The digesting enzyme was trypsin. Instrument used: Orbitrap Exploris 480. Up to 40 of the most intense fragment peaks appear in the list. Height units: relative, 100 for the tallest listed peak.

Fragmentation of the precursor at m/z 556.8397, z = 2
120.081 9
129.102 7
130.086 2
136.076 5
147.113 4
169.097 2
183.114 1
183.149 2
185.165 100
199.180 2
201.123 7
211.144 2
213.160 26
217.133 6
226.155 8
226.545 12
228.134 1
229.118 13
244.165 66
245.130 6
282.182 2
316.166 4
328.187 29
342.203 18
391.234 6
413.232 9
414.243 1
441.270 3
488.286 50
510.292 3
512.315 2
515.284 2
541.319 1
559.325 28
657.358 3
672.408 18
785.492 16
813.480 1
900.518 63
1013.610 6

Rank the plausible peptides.
VIDLLAPFPK
Estimated probability: 99%

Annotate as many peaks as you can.
185.17,a2
244.17,y2
900.52,y8
488.29,y4
328.19,b3
559.33,y5
213.16,b2
672.41,y6
342.20,internal IDL
785.49,y7
229.12,internal ID
120.08,Imm-F
226.16,y2-18
201.12,internal ID-28
129.10,y1-18
391.23,y3
245.13,internal PF
217.13,internal PF-28
1013.61,y9
147.11,y1
316.17,internal APF
441.27,b4
130.09,y1-17
169.10,internal AP
282.18,internal LAP

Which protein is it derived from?
ATP synthase subunit beta (atpD, H9UB85), residues 138 to 147.

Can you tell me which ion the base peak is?
You are looking at a2 at m/z 185.165, which corresponds to the first 2 residues (VI), charge 1+, minus CO.